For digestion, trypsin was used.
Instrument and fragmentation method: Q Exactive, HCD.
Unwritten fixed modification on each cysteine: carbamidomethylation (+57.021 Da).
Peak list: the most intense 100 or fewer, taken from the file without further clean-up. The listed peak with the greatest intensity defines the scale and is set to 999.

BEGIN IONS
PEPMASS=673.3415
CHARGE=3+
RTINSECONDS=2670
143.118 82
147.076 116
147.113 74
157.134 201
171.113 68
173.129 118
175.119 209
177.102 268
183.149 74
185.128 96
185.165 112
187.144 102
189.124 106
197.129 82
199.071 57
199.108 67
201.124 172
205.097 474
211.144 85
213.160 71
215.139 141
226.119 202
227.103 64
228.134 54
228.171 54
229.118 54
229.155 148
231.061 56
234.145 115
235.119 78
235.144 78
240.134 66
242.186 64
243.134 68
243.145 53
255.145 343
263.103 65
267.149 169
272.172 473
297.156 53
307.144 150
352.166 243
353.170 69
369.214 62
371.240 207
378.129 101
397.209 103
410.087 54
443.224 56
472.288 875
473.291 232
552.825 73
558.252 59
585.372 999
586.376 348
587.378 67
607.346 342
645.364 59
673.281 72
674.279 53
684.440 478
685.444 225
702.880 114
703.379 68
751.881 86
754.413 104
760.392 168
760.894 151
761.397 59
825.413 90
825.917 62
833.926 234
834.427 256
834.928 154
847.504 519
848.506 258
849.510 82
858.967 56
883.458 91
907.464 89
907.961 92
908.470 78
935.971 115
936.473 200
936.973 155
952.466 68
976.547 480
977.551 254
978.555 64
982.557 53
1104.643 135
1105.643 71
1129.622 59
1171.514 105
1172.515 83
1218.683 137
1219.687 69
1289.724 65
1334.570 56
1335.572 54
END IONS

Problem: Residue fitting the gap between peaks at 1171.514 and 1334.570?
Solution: With a residue mass of 163.063, tyrosine (Y) matches the gap of 163.056.

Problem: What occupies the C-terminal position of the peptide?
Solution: The residue is arginine (R).

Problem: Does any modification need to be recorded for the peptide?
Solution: No modification to report.

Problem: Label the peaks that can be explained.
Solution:
175.119 y1 +R
272.172 y2 +P
371.240 y3 +V
472.288 y4 +T
585.372 y5 +I
684.440 y6 +V
847.504 y7 +Y
976.547 y8 +E
1104.643 y9 +K
552.825 y9++
1218.683 y10 +N
1289.724 y11 +A
645.364 y11++
702.880 y12++ +D
760.392 y13++ +D
833.926 y14++ +F
907.464 y15++ +F
935.971 y16++ +G
205.097 b2 +FG
352.166 b3 +F
1171.514 b10
1334.570 b11 +Y
255.145 y2-NH3
228.134 y4-NH3++
751.881 y13-NH3++
825.413 y14-NH3++
177.102 a2
173.129 internal TV-CO
185.165 internal VI-CO
187.144 internal IT-CO
197.129 internal VP
201.124 internal TV
213.160 internal VI
215.139 internal IT
231.061 internal DD
243.145 internal NK
263.103 internal FD
378.129 internal FDD
443.224 internal ANKE
353.170 b3 isotope
473.291 y4 isotope
586.376 y5 isotope
587.378 y5 2nd isotope
685.444 y6 isotope
703.379 y12++ isotope
760.894 y13++ isotope
761.397 y13++ 2nd isotope
825.917 y14-NH3++ isotope
834.427 y14++ isotope
834.928 y14++ 2nd isotope
848.506 y7 isotope
849.510 y7 2nd isotope
907.961 y15++ isotope
908.470 y15++ 2nd isotope
936.473 y16++ isotope
936.973 y16++ 2nd isotope
977.551 y8 isotope
978.555 y8 2nd isotope
1105.643 y9 isotope
1172.515 b10 isotope
1219.687 y10 isotope
1335.572 b11 isotope

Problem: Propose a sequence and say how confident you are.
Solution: FGFFDDANKEYVITVPR (0.99)

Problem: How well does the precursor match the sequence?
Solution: Compared with the calculated m/z (673.3388), the error amounts to +4.0 ppm.

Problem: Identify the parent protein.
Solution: Glycosyltransferase 36 (Cthe_0275, A3DC35, Acetivibrio thermocellus), residues 3 to 19.

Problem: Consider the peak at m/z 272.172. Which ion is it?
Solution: The peak at m/z 272.172 belongs to y2, i.e. the last 2 residues (PR), charge 1+.

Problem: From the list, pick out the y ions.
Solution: y1, y2, y3, y4, y5, y6, y7, y8, y9, y10, y11, y12, y13, y14, y15 and y16.